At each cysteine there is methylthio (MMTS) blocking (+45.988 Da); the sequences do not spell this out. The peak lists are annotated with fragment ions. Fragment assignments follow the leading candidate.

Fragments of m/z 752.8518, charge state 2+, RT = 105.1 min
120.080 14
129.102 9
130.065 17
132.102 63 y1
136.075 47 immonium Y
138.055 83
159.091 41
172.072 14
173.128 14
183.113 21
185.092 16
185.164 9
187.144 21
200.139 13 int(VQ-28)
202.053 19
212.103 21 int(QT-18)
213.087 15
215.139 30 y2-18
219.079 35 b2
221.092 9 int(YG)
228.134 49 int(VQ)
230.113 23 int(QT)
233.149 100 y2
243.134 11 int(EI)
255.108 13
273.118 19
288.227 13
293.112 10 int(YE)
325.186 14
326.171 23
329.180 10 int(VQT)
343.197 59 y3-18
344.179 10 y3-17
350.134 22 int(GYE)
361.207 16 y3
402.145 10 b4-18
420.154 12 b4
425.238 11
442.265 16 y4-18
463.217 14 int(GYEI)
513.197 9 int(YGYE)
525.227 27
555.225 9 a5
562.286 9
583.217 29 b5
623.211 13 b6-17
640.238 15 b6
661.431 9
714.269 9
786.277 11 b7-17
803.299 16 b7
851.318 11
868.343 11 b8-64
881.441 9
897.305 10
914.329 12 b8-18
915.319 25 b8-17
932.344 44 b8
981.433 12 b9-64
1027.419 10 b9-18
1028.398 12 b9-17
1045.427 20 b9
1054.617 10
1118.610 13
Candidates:
* AM(ox)SNYGYEIVQTL | 0.99
Mods: oxidation on M2; Intensity explained: 63%; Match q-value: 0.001; From protein: Band 7 domain-containing protein (AXG93_2931s1000, A0A176VVM3); Location: 127-139; Species: Marchantia polymorpha

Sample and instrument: The sample analysed here came from Marchantia polymorpha. Digestion of the proteins employed trypsin. Run on Orbitrap Exploris 480, fragmented with HCD.